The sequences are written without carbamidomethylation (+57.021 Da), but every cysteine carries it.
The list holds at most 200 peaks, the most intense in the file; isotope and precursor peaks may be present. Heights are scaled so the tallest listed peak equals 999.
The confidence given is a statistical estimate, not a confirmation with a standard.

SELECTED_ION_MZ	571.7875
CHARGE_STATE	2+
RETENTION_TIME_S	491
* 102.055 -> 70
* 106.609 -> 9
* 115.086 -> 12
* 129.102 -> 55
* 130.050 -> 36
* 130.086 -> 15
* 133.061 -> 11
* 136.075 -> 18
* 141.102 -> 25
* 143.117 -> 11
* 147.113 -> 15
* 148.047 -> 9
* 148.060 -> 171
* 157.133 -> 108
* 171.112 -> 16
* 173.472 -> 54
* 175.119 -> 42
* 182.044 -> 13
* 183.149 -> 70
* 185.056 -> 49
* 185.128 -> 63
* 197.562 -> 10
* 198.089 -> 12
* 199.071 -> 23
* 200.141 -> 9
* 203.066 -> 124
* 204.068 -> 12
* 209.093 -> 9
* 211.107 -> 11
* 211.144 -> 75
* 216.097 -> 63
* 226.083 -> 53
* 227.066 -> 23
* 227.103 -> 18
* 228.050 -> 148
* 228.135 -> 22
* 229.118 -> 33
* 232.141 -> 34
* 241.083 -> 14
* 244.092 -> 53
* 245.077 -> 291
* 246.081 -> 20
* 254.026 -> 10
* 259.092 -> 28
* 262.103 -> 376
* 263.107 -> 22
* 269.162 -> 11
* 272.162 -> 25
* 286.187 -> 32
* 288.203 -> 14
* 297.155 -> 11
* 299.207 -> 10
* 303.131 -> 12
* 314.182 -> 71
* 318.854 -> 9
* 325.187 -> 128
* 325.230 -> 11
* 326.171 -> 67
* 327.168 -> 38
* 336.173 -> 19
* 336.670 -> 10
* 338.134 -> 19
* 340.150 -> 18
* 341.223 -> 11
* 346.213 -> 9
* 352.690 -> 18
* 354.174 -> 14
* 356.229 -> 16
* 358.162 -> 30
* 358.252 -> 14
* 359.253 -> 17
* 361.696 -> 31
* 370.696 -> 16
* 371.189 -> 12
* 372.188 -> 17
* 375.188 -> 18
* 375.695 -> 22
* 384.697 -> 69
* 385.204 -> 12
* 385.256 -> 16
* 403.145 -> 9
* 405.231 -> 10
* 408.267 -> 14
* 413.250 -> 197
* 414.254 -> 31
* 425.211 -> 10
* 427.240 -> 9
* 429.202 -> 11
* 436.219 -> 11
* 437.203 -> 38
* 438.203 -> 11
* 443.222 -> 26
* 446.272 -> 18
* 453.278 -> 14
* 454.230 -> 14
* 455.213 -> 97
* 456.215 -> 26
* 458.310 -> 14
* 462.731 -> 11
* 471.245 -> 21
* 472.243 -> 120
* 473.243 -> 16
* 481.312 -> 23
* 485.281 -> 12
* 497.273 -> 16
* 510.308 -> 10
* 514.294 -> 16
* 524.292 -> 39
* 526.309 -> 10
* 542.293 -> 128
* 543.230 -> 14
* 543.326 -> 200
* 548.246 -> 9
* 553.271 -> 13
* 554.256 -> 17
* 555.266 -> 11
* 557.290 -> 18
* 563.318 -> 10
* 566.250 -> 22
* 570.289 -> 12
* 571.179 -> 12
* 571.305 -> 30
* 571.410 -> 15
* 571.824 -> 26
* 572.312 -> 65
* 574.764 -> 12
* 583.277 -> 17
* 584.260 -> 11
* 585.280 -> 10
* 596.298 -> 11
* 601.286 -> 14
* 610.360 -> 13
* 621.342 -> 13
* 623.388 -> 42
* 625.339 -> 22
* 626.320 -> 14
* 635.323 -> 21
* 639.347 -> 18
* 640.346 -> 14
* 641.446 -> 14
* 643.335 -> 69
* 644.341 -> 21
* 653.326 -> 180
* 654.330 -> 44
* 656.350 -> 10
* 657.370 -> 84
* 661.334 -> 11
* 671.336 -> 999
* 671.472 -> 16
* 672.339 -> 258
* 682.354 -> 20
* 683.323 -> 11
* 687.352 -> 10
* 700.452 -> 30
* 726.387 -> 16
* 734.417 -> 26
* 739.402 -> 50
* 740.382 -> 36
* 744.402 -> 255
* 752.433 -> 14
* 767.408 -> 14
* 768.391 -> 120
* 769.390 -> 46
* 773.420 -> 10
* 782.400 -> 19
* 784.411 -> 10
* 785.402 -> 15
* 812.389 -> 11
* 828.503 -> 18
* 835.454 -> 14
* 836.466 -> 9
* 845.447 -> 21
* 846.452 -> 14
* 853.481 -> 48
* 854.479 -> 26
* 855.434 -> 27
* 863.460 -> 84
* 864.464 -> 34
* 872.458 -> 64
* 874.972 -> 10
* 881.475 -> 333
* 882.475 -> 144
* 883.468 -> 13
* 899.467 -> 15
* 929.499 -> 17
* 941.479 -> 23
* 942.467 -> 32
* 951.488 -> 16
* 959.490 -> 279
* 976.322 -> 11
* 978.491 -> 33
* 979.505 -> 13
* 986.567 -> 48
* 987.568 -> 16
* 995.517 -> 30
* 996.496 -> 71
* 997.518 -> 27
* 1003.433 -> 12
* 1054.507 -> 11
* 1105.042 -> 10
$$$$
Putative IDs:
#1 K[+114.0429]AVEEPLNE | secure, 99%
Modifications: a diglycine remnant of ubiquitin on K1
Formula: C48H79N13O19
Calculated monoisotopic mass: 1141.5615 Da
Mass error: -0.9 ppm
Bonds covered: 7 of 8
Source protein: CD47 antigen (Rh-related antigen, integrin-associated signal transducer) (Cd47, A0A2R8VI94)
Position in protein: 270-278
Precursor neutral mass: 1141.560 Da
Stretches of unproven order: K1-A2
Annotation: 671.336 is b5, 262.103 is y2, 881.475 is b7, 245.077 is y2-17, 672.339 is b5 isotope, 413.250 is b3, 653.326 is b5-18, 148.060 is y1, 882.475 is b7 isotope, 325.187 is internal PLN, 542.293 is b4, 768.391 is b6, 472.243 is y4, 455.213 is y4-17, 863.460 is b7-18, 211.144 is internal PL, 314.182 is b2, 183.149 is internal PL-28, 102.055 is imm E, 384.697 is b6^2+, 244.092 is y2-18, 853.481 is a7, 769.390 is b6 isotope, 654.330 is b5-18 isotope, 327.168 is b5-18^2+, 130.050 is y1-18, 864.464 is b7-18 isotope, 229.118 is internal VE, 978.491 is b8-17, 286.187 is a2, 414.254 is b3 isotope, 995.517 is b8, 358.162 is y3-17, 259.092 is internal EE, 456.215 is y4-17 isotope, 854.479 is a7 isotope, 375.695 is b6-18^2+, 263.107 is y2 isotope, 228.135 is internal LN, 246.081 is y2-17 isotope, 336.173 is b5^2+, 375.188 is y3, 227.103 is internal EP, 583.277 is y5-18, 473.243 is y4 isotope, 171.112 is internal AV, 385.256 is a3, 241.083 is internal EE-18, 454.230 is y4-18, 601.286 is y5, 297.155 is b2-17, 429.202 is internal AVEE, 211.107 is internal VE-18, 143.117 is internal AV-28, 584.260 is y5-17, 209.093 is internal EP-18, 200.141 is internal LN-28

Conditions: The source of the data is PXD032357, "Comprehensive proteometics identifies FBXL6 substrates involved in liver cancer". Material from Mus musculus was analysed. Sample details: material: liver tissue; health: hepatocellular carcinoma. Digestion of the proteins employed trypsin. The measurements used Orbitrap Fusion as the mass spectrometer and HCD for fragmentation.